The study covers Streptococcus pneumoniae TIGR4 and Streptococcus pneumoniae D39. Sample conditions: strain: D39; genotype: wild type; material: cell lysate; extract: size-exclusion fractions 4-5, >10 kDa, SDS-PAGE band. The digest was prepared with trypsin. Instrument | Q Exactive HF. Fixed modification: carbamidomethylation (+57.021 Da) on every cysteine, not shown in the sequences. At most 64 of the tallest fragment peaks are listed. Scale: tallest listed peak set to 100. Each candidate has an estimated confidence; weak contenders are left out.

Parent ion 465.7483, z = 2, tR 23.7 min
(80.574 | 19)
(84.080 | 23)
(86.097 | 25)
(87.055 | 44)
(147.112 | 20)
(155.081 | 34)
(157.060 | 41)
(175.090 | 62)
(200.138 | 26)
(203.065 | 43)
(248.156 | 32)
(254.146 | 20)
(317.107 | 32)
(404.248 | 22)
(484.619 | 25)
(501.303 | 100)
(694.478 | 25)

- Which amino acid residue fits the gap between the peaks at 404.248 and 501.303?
  A residue mass of 97.053, that of proline (P), matches the observed gap of 97.055.

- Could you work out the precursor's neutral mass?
  929.482 Da, the result of (m/z minus 1.00728) times 2.

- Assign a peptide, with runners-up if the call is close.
  1) SDNIPGVTK [almost certain, 99%]

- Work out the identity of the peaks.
  84.080 is imm. K-NH3; 86.097 is imm. L/I; 87.055 is imm. N; 147.112 is y(1); 155.081 is internal PG; 203.065 is b(2); 317.107 is b(3); 404.248 is y(4); 501.303 is y(5)

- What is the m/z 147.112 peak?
  m/z 147.112 represents y(1), namely the last residue (K), charge 1+.